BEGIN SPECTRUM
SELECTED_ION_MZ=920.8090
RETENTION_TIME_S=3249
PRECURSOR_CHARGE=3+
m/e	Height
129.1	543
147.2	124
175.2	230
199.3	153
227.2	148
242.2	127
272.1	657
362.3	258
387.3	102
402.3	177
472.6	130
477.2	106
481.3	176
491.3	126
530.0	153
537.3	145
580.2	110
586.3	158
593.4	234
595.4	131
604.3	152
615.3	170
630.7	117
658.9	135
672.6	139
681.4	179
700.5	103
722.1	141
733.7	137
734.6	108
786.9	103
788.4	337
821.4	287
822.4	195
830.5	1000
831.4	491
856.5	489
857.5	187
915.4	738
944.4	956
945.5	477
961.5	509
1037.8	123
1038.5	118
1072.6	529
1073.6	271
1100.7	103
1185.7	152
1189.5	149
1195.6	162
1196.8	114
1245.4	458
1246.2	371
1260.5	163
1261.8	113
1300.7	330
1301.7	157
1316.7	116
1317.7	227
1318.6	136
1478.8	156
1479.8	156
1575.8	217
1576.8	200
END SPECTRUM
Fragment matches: 175.2 y1 +R, 491.3 y4 +TTN, 604.3 y5 +I, 830.5 y7 +PE, 944.4 y8 +N, 1072.6 y9 +K, 1185.7 y10 +I, 593.4 y10^2, 1300.7 y11 +D, 700.5 y12^2 +V, 786.9 y14^2 +AT, 1245.4 y23^2, 272.1 b2 +RD, 580.2 b5 +PPN, 961.5 b9, 481.3 b9^2, 530.0 b10^2 +P, 1189.5 b11 +M, 595.4 b11^2, 1260.5 b12 +A, 630.7 b12^2, 681.4 b13^2 +T, 1575.8 b15 +VD, 788.4 b15^2, 586.3 y5-H2O, 129.1 a1, 831.4 y7 isotope, 945.5 y8 isotope, 1073.6 y9 isotope, 1301.7 y11 isotope, 1576.8 b15 isotope
Peptide matches:
  RDPPNGPNLPMATVDIKNPEITTNR	99%
Mods: none | Monoisotopic mass: 2759.4025 Da | Precursor mass error: +1.0 ppm | Share of listed intensity explained: 61% | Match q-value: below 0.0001 | Species: Homo sapiens | Residues the ladder does not order: R1-D2, P3-N5, G6-L9, P19-E20, T22-N24

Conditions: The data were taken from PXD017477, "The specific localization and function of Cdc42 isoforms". Sample source (organism): Homo sapiens. Conditions of this sample: strain: HEK; material: cell lysate; extract: GFP-Trap immunoprecipitation, on-bead trypsin/LysC digest; time: 2 days after transfection. Protein cleavage by trypsin. Instrument and fragmentation method: Orbitrap Fusion, HCD. The fragment scans are low resolution (about ±0.5 m/z).